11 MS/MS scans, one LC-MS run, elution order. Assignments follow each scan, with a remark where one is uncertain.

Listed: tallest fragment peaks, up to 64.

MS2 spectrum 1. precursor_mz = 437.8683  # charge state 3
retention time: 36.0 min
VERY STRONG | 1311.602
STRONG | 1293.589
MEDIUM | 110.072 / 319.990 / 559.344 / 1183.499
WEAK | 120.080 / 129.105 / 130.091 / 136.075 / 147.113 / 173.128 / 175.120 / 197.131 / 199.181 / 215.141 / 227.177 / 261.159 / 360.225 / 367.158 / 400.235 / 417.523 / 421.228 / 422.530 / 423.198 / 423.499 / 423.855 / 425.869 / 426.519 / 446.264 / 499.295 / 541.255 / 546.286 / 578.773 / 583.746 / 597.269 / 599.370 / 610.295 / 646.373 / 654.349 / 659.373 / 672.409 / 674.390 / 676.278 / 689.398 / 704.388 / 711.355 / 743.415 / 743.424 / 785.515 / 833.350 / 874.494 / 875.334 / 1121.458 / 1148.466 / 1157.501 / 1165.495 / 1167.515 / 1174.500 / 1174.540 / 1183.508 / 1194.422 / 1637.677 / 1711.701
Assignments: no ion series assigned
Sequence: no reliable match

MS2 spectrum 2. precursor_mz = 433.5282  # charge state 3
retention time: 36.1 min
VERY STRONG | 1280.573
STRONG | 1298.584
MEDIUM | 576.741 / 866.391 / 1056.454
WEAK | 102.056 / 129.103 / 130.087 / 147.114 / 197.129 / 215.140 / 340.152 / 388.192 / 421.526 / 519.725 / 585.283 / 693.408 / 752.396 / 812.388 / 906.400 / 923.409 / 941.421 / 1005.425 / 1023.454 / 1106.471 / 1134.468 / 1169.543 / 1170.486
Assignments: y1+ +K at 147.114; y7+ at 812.388; y8+ +E at 941.421; y9+ +D at 1056.454; y10+ +L at 1169.543; y10++ at 585.283; y1-H2O+ at 129.103; y1-NH3+ at 130.087; y8-H2O+ at 923.409; y9-H2O++ at 519.725; b3-H2O+ at 340.152; b10-H2O+ at 1134.468; a1+ at 102.056; a2+ at 215.140; precursor+ at 1298.584
Sequence: ELDESLQVAEK plus a potassium ion in place of a proton (+37.956 Da), site not determined 0.90

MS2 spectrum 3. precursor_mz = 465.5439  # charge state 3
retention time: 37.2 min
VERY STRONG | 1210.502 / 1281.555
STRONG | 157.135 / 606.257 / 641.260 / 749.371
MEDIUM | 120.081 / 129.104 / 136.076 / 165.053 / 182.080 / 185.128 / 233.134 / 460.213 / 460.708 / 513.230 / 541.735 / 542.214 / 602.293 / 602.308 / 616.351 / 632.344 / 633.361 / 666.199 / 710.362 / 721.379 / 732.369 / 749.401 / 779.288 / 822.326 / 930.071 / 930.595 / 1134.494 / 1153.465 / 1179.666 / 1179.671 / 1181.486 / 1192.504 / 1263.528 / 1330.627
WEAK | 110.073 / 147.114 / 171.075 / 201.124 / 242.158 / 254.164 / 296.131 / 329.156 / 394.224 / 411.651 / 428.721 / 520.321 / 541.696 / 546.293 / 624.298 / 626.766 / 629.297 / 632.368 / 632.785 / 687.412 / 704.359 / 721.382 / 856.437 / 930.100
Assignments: y1+ +K at 147.114; y5+ at 616.351; y9++ at 541.735; y10+ +A at 1153.465; y11+ +G at 1210.502; y12+ +A at 1281.555; b2+ +LA at 185.128; b8+ at 779.288; y1-H2O+ at 129.104; y11-H2O+ at 1192.504; y12-H2O+ at 1263.528; a2+ at 157.135; F immonium at 120.081
Sequence: LAGAPSEDPQFPK plus a calcium ion in place of two protons (+37.947 Da), site not determined 0.90

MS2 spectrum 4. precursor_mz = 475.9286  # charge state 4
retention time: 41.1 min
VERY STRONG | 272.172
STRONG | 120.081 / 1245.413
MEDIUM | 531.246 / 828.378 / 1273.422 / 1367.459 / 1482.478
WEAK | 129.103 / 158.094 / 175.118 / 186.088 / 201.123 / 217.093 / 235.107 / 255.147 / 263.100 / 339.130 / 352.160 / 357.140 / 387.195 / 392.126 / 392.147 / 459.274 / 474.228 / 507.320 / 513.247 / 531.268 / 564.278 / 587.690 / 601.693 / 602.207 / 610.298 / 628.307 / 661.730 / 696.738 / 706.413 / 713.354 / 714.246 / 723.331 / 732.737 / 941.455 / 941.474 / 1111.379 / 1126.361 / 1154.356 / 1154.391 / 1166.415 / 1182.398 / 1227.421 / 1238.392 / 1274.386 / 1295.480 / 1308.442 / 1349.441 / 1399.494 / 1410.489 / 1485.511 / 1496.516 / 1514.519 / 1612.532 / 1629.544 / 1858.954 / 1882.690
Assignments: y1+ +R at 175.118; y2+ +P at 272.172; y3+ +D at 387.195; y4+ +S at 474.228; y5+ +G at 531.246; y6+ +P at 628.307; b2+ +FD at 263.100; b10+ at 1273.422; b13+ +PGS at 1514.519; b14+ +D at 1629.544; y1-NH3+ at 158.094; y2-NH3+ at 255.147; y5-H2O+ at 513.247; y6-H2O+ at 610.298; b12-NH3+ at 1410.489; b13-H2O+ at 1496.516; b14-NH3+ at 1612.532; a2+ at 235.107; a10+ at 1245.413; internal PGSD at 357.140; F immonium at 120.081
Sequence: FDEYFSQSC(cam)APGSDPR with a calcium ion in place of two protons (+37.947 Da); the site is not settled 0.40

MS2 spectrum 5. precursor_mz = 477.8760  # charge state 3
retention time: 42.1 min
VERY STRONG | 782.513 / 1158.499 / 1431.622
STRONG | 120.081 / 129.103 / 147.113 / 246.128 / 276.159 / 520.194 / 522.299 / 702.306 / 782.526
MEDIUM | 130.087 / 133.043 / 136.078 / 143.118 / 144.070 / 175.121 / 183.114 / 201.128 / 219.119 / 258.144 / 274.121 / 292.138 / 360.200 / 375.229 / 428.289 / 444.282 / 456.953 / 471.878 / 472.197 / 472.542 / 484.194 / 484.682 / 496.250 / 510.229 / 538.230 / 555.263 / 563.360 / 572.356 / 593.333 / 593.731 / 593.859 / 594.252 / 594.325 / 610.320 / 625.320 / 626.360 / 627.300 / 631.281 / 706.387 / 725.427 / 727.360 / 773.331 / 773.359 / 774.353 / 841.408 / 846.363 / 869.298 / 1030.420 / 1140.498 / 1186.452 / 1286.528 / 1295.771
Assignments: y1+ +K at 147.113; y5+ at 563.360; y7+ +GD(ca) at 773.359; y11+ at 1158.499; b2+ +C(cam)L at 274.121; b11+ at 1186.452; y1-H2O+ at 129.103; y1-NH3+ at 130.087; y11-H2O+ at 1140.498; y12-H2O++ at 627.300; a1+ at 133.043; a2+ at 246.128; precursor-H2O+++ at 471.878; precursor-NH3+++ at 472.197; precursor+ at 1431.622; F immonium at 120.081
Sequence: C(cam)LAENAGDVAFVK with a calcium ion in place of two protons (+37.947 Da); the site is not settled 0.40

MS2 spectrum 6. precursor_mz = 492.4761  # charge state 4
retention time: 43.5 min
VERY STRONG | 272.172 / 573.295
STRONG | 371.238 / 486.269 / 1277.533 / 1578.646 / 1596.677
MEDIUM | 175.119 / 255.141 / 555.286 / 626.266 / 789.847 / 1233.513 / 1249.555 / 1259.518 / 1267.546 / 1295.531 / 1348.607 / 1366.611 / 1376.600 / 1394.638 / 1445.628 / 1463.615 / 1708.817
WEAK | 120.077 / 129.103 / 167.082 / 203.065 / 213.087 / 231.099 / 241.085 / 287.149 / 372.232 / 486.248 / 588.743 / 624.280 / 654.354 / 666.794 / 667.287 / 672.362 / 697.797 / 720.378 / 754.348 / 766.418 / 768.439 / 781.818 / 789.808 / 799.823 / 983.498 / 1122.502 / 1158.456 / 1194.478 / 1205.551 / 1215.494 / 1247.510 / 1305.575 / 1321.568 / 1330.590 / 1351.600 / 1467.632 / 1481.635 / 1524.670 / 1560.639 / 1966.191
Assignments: y1+ +R at 175.119; y2+ +P at 272.172; y3+ +V at 371.238; y4+ +D at 486.269; y5+ +S at 573.295; y5++ at 287.149; y6+ +V at 672.362; b11+ at 1194.478; b12+ +T at 1295.531; b13+ +V at 1394.638; b14+ +S at 1481.635; b15+ +D at 1596.677; y2-NH3+ at 255.141; y5-H2O+ at 555.286; y6-H2O+ at 654.354; y9-NH3++ at 486.248; b12-H2O+ at 1277.533; b13-H2O+ at 1376.600; b14-H2O+ at 1463.615; b15-H2O+ at 1578.646; a12+ at 1267.546; a13+ at 1366.611; internal SD at 203.065
Sequence: EESPSLIGQQSTVSDVPR, carrying a calcium ion in place of two protons (+37.947 Da) at an undetermined site 0.40

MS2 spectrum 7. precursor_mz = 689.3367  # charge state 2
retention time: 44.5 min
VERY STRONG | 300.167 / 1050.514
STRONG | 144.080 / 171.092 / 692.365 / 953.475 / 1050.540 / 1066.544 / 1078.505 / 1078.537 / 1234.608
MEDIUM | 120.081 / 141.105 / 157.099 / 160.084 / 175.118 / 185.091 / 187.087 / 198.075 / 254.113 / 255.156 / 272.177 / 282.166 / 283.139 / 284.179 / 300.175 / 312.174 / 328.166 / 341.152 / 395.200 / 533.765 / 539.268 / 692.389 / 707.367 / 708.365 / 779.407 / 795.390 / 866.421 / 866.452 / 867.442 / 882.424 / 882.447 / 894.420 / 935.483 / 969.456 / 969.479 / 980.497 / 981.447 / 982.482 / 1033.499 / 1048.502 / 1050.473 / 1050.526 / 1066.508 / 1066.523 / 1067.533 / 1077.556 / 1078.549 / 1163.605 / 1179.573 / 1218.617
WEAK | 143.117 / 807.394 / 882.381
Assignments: no ion series assigned
Sequence: none found

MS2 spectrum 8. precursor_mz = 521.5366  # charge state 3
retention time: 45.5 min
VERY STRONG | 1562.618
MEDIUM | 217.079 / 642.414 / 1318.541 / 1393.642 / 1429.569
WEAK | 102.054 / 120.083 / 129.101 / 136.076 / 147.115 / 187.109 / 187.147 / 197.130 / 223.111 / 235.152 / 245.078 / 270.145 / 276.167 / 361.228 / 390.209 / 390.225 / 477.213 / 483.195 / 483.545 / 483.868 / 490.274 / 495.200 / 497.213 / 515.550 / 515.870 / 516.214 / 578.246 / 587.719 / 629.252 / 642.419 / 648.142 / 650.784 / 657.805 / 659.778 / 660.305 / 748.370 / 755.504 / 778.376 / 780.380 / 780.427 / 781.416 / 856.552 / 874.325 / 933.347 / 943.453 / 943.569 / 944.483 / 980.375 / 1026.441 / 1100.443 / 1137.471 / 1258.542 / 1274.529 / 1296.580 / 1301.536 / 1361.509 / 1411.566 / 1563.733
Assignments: no ion series assigned
Sequence: none found

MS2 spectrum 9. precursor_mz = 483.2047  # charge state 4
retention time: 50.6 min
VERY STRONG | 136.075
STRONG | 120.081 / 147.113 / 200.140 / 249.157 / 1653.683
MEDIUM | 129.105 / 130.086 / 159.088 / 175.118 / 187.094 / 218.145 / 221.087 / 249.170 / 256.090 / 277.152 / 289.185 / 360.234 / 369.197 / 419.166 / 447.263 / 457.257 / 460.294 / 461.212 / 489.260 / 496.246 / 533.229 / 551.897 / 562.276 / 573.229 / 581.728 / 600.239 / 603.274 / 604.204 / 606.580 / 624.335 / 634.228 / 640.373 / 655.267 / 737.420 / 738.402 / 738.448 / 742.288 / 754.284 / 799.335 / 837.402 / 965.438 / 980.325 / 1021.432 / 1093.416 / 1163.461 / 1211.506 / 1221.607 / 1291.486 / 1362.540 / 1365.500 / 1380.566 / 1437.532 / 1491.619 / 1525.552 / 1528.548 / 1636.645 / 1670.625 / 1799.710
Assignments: y1+ +K at 147.113; y2+ +A at 218.145; y3+ +A at 289.185; y5+ +SA at 447.263; y6+ +D at 562.276; y8+ +FQ at 837.402; y11++ +ATD(ca) at 581.728; y12++ +F at 655.267; y13+ +A at 1380.566; y16+ +GSE at 1653.683; b2+ +LY at 277.152; b10+ at 1093.416; y1-NH3+ at 130.086; y11-NH3++ at 573.229; y13-H2O+ at 1362.540; y14-H2O+ at 1491.619; y16-NH3+ at 1636.645; y17-NH3+ at 1799.710; b6-H2O+ at 603.274; a2+ at 249.157; F immonium at 120.081; Y immonium at 136.075
Sequence: LYGSEAFATDFQDSAAAK plus a calcium ion in place of two protons (+37.947 Da), site not determined 0.90

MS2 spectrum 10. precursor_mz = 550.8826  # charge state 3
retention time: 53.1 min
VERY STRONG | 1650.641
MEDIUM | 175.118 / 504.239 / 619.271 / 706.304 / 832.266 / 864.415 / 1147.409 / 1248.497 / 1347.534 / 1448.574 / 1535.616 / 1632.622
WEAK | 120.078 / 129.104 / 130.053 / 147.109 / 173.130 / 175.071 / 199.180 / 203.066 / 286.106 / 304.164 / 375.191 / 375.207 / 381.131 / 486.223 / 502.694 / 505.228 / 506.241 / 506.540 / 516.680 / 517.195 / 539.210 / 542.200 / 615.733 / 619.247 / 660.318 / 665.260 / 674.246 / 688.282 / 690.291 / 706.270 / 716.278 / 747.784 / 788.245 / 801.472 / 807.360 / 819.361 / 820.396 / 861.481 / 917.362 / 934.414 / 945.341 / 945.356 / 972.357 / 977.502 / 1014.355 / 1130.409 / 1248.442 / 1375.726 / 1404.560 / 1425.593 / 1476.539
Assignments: y1+ +R at 175.118; y2+ +E at 304.164; y4+ +EA at 504.239; y5+ +D at 619.271; y6+ +S at 706.304; y8+ +DL at 934.414; y10+ +FE(k) at 1248.497; y11+ +V at 1347.534; y12+ +T at 1448.574; y13+ +S at 1535.616; b2+ +DS at 203.066; b7+ at 832.266; b8+ +L at 945.356; b10+ +SD at 1147.409; b13+ +EAE at 1476.539; y4-H2O+ at 486.223; y6-H2O+ at 688.282; y9-H2O++ at 542.200; y10-H2O++ at 615.733; y11-H2O++ at 665.260; y12-NH3++ at 716.278; b3-H2O+ at 286.106; a2+ at 175.071; a8+ at 917.362; precursor+ at 1650.641; F immonium at 120.078
Sequence: DSTVFEDLSDEAER, carrying a potassium ion in place of a proton (+37.956 Da) at an undetermined site 0.90

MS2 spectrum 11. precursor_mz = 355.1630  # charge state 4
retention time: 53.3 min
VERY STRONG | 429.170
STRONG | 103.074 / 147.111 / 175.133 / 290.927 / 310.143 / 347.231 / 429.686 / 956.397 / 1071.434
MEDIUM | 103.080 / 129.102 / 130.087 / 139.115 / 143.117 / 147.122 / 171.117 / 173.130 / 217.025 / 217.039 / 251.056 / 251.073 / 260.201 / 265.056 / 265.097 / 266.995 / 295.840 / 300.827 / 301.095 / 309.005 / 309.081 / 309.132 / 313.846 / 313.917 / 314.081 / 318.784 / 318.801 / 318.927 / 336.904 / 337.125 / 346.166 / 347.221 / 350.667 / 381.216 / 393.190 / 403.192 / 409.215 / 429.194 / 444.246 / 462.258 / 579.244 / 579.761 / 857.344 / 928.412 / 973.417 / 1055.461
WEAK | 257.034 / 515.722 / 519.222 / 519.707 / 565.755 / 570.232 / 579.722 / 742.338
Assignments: y1+ +K at 147.111; y2+ +I at 260.201; y3+ +S at 347.231; y4+ +D at 462.258; b8+ at 857.344; b9+ +V at 956.397; b10+ +D at 1071.434; y1-H2O+ at 129.102; y1-NH3+ at 130.087; y4-H2O+ at 444.246; y10-H2O++ at 579.761; a2+ at 143.117; a9+ at 928.412; precursor-H2O++++ at 350.667
Sequence: GLAFTDVDVDSIK plus a calcium ion in place of two protons (+37.947 Da), site not determined 0.40

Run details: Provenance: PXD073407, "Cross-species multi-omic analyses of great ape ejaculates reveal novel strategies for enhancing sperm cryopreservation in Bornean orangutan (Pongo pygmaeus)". Organisms in this study: Pan troglodytes and Pongo pygmaeus. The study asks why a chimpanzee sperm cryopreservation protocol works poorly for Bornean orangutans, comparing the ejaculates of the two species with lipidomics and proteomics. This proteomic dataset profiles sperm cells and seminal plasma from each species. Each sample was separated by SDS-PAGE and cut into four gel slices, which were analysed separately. Conditions of this sample: material: seminal plasma. Enzyme: trypsin. MS/MS acquired on Orbitrap Fusion.